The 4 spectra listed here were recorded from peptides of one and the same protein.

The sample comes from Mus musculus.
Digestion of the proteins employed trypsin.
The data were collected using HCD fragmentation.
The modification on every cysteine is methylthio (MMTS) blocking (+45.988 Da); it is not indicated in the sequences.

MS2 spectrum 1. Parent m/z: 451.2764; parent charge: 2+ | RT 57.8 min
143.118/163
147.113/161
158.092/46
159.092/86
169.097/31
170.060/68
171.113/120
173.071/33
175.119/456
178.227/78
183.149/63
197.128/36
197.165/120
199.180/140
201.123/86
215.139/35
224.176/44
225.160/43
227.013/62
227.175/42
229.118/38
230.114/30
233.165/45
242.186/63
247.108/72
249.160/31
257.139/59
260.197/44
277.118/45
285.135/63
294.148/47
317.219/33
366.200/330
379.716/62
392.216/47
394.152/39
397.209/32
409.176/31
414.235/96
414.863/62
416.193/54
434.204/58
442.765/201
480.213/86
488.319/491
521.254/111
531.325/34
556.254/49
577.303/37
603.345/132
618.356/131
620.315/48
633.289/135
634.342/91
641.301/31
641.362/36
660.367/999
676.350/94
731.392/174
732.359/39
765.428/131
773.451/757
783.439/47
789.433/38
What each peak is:
y1 +R: 175.119
y4 +SLL: 488.319
y5 +N[Deamidated]: 603.345
y6 +G: 660.367
y7 +L: 773.451
b2 +KL: 242.186
b4 +GN[Deamidated]: 414.235
y1-NH3: 158.092
b2-H2O: 224.176
b2-NH3: 225.160
b4-NH3: 397.209
precursor-NH3^2+: 442.765
int. LG-CO: 143.118
int. LG: 171.113
int. LL-CO: 199.180
int. SL: 201.123
int. LL: 227.175
Possible sequences:
  KLGN[Deamidated]SLLR, 99%

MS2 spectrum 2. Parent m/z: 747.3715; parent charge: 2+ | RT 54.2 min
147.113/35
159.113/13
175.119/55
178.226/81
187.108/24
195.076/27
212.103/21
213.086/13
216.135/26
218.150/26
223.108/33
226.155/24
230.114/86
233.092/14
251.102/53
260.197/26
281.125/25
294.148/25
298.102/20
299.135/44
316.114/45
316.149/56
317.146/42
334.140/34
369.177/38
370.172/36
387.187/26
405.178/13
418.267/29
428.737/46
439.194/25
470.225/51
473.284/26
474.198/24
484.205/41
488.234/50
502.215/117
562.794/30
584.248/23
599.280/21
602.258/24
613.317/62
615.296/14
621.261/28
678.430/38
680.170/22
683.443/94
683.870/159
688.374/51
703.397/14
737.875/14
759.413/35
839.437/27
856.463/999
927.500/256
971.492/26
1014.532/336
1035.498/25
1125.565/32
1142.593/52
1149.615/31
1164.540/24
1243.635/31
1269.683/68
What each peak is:
y1 +R: 175.119
y4 +ANL: 473.284
y6 +SQ: 688.374
y7 +A: 759.413
y8 +P: 856.463
y8^2+: 428.737
y9 +A: 927.500
y10 +S: 1014.532
y11 +Q: 1142.593
y12 +T: 1243.635
b2 +YS: 251.102
y8-NH3: 839.437
y11-NH3: 1125.565
y11-H2O^2+: 562.794
y12-H2O^2+: 613.317
b2-H2O: 233.092
b3-H2O: 334.140
a2: 223.108
int. TQ-H2O: 212.103
int. TQ: 230.114
int. STQ-H2O: 299.135
int. STQ: 317.146
Possible sequences:
  YSTQSAPASQANLR, 99%

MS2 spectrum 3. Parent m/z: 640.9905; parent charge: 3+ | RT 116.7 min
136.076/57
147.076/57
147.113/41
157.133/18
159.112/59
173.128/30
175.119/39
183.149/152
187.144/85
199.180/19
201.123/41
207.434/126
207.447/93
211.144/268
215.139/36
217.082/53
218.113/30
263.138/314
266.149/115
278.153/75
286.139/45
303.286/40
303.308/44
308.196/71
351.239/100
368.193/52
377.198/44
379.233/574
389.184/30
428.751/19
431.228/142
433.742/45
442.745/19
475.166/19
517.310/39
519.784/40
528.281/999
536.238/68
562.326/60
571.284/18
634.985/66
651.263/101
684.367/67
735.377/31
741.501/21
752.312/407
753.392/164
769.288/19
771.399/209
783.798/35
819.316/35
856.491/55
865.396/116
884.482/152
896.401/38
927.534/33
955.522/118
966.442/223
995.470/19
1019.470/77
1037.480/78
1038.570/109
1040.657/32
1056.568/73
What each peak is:
y1 +K: 147.113
y2 +M: 278.153
y4 +EE: 536.238
y5 +D: 651.263
y6 +T: 752.312
y7 +I: 865.396
y8 +T: 966.442
y9 +A: 1037.480
b2 +ES: 217.082
b5 +RPT: 571.284
b6 +L: 684.367
b7 +S: 771.399
b8 +L: 884.482
b8^2+: 442.745
b9 +A: 955.522
b10 +T: 1056.568
y3-H2O: 389.184
y9-H2O: 1019.470
b7-H2O: 753.392
b7-H2O^2+: 377.198
b8-H2O^2+: 433.742
b10-H2O^2+: 519.784
a8: 856.491
precursor-H2O^3+: 634.985
int. TDEE: 475.166
Possible sequences:
  ESRPTLSLATITDEEMK, 99%

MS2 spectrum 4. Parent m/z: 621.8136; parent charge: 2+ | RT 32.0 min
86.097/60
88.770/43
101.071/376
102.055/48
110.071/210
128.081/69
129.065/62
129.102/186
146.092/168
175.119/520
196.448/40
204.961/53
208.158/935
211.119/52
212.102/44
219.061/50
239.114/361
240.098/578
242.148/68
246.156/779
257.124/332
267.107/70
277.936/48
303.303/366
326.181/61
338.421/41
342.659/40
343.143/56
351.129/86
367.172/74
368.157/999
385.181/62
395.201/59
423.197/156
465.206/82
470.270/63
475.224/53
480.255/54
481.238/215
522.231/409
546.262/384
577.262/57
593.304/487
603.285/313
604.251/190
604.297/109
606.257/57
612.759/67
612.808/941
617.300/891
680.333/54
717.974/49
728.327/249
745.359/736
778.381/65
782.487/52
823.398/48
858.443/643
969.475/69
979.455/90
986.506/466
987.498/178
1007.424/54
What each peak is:
y1 +R: 175.119
y2 +A: 246.156
y4 +ND: 475.224
y5 +A: 546.262
y6 +A: 617.300
y7 +Q: 745.359
y8 +L: 858.443
y9 +Q: 986.506
b2 +QQ: 257.124
b3 +Q: 385.181
y7-NH3: 728.327
y9-NH3: 969.475
b2-H2O: 239.114
b2-NH3: 240.098
b3-H2O: 367.172
b3-NH3: 368.157
b4-H2O: 480.255
b4-NH3: 481.238
b6-NH3: 680.333
b9-H2O: 979.455
a1: 101.071
precursor-H2O^2+: 612.808
int. QL: 242.148
L/I immonium: 86.097
Possible sequences:
  QQQLQAANDAR, 99%

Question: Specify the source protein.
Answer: Nuclear mitotic apparatus protein 1 (Numa1, E9Q7G0).